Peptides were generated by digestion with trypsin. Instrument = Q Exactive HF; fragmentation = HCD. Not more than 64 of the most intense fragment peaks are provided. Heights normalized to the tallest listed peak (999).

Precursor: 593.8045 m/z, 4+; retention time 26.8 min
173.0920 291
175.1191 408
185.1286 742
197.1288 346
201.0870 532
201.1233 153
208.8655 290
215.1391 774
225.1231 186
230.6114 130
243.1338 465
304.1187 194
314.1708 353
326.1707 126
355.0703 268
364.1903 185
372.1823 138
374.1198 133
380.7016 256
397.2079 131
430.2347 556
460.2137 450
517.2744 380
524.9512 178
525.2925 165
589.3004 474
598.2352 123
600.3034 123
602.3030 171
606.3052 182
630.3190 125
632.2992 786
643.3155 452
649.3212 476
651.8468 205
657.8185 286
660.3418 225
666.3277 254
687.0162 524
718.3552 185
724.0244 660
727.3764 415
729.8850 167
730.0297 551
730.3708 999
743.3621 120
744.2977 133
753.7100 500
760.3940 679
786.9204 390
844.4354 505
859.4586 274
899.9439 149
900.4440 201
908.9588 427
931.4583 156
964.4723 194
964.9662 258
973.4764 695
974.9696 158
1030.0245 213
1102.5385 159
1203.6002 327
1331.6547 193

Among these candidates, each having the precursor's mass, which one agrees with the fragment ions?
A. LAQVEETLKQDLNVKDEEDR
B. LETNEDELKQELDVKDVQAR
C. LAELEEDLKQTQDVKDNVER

LAELEEDLKQTQDVKDNVER, option C. Looking at matched b and y ions, we get 4 for A, 3 for B and 26 for C.

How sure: 0.99
Peaks accounted for: 730.3708 (y_12^2); 632.2992 (y_5); 215.1391 (int(EL-28)); 185.1286 (b_2); 973.4764 (y_16^2); 760.3940 (y_6); 430.2347 (y_7^2); 730.0297 (y_18^3); 201.0870 (int(AE)); 687.0162 (y_17^3); 844.4354 (y_14^2); 753.7100 (y_19^3); 649.3212 (y_16^3); 589.3004 (precursor-18^4); 243.1338 (int(EL)); 908.9588 (y_15^2); 175.1191 (y_1); 786.9204 (y_13^2); 517.2744 (y_4); 314.1708 (b_3); 1203.6002 (y_10); 173.0920 (int(AE-28)); 657.8185 (y_11-17^2); 859.4586 (y_7); 964.9662 (y_16-17^2); 380.7016 (y_6^2); 666.3277 (y_11^2); 1030.0245 (y_17^2); 900.4440 (y_15-17^2); 964.4723 (y_16-18^2); 1331.6547 (y_11); 225.1231 (int(EL-18)); 606.3052 (y_15^3); 524.9512 (y_13^3); 602.3030 (y_10^2); 1102.5385 (y_9); 899.9439 (y_15-18^2); 374.1198 (int(EED)); 743.3621 (y_6-17)